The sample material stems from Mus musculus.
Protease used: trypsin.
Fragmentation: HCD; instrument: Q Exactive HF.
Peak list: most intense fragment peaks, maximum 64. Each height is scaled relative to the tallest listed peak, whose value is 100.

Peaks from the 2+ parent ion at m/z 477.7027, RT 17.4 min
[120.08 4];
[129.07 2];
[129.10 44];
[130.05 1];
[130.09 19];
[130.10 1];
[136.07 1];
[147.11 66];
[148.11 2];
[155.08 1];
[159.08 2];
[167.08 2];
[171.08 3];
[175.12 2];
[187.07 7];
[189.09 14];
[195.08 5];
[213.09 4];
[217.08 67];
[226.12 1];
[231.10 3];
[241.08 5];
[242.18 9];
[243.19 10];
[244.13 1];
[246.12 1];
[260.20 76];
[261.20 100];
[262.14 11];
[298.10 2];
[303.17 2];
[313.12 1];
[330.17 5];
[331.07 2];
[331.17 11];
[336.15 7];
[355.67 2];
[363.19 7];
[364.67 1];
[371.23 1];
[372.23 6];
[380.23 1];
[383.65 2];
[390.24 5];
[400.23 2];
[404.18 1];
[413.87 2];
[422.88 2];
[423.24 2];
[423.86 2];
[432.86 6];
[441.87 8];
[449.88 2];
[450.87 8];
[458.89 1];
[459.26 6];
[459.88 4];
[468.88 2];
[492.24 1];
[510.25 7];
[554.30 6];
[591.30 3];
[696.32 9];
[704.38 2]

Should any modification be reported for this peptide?
No reportable modification.

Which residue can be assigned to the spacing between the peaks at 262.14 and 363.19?
The match is threonine (T): gap 101.05, residue mass 101.05.

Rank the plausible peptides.
EEGEFTDK (secure)

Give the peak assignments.
120.08: immonium F
129.10: y1-H2O
130.09: y1-NH3
147.11: y1
231.10: a2
241.08: b2-H2O
244.13: y2-H2O
262.14: y2
298.10: b3-H2O
363.19: y3
404.18: y7-H2O^2
492.24: y4-H2O
510.25: y4
696.32: y6

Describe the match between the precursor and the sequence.
With a calculated m/z of 477.7062, the error comes to -7.3 ppm.

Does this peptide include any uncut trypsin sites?
No site was missed.

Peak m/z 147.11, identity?
The signal at m/z 147.11 is annotated y1: the last residue (K), charge 1+.

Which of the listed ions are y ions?
y1, y2, y3, y4 and y6.